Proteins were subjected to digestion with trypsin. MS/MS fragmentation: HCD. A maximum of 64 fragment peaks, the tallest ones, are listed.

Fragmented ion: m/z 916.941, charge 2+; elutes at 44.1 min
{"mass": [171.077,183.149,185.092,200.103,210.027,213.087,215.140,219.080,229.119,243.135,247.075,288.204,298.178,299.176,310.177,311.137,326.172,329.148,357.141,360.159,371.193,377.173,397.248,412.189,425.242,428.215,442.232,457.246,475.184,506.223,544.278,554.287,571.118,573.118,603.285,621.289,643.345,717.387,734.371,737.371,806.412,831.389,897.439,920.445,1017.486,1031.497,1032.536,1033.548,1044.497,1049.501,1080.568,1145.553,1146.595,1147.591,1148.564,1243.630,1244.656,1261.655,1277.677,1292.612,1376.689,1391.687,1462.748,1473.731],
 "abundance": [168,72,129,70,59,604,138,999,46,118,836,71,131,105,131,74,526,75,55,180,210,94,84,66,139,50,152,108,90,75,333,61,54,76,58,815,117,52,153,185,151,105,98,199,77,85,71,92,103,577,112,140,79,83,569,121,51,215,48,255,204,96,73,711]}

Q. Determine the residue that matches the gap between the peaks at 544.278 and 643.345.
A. The two peaks differ by 99.067; this matches valine (V), residue mass 99.068.

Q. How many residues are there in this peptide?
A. The peptide has 15 residues.

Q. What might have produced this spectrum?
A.
- DMLPDIVENYVSFYK - highly likely

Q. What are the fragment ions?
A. 310.177 = y2; 457.246 = y3; 544.278 = y4; 643.345 = y5; 806.412 = y6; 920.445 = y7; 1049.501 = y8; 1148.564 = y9; 1261.655 = y10; 1376.689 = y11; 1473.731 = y12; 737.371 = y12^2+; 247.075 = b2; 360.159 = b3; 1243.630 = y10-H2O; 219.080 = a2; 185.092 = internal-PD-CO; 213.087 = internal-PD; 229.119 = internal-DI; 326.172 = internal-LPD; 425.242 = internal-PDIV; 506.223 = internal-VENY; 554.287 = internal-PDIVE

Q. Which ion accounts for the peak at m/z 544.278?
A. At m/z 544.278 the ion is y4, which denotes the last 4 residues (SFYK), charge 1+.